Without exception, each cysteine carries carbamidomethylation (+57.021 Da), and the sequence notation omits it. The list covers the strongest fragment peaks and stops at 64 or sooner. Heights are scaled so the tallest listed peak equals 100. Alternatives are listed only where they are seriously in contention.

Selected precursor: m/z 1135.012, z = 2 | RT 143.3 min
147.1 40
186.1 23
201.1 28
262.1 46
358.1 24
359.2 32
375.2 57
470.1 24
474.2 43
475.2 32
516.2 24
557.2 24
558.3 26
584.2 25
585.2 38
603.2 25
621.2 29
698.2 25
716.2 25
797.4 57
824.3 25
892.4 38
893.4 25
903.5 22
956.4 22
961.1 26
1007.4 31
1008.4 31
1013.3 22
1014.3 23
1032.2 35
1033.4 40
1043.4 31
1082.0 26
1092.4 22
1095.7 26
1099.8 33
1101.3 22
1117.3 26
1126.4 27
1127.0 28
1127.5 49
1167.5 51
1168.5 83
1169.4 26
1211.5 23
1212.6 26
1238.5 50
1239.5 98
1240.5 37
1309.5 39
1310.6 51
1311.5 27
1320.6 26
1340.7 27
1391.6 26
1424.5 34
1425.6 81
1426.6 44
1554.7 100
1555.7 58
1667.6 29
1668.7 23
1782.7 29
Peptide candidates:
- EASAEDLEDAACDSALFVIDK | high
PTMs: only the fixed ones | Elemental formula: C95H149N23O39S | Calculated monoisotopic mass: 2268.0104 Da | Share of listed intensity explained: 34% | Bonds covered: 15 of 20 | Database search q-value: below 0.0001 | Protein match: Deoxynucleotidyltransferase terminal-interacting protein 2 (Dnttip2, Q8R2M2) | Taxon: Mus musculus
Fragment assignments: 147.1 (y1) | 262.1 (y2) | 375.2 (y3) | 474.2 (y4) | 621.2 (y5) | 892.4 (y8) | 1007.4 (y9) | 1167.5 (y10) | 584.2 (y10++) | 1238.5 (y11) | 1309.5 (y12) | 1424.5 (y13) | 956.4 (y17++) | 201.1 (b2) | 359.2 (b4) | 603.2 (b6) | 716.2 (b7) | 358.1 (y3-NH3) | 470.1 (b5-H2O) | 585.2 (b6-H2O) | 698.2 (b7-H2O) | 1013.3 (b10-H2O) | 893.4 (y8 M+1)

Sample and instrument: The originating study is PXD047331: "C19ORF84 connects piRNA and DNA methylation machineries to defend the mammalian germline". The sample was prepared from Mus musculus. The proteins had been digested by trypsin. Instrument: Orbitrap Fusion Lumos, HCD. Fragments were measured at unit resolution, so match them within 0.5 m/z.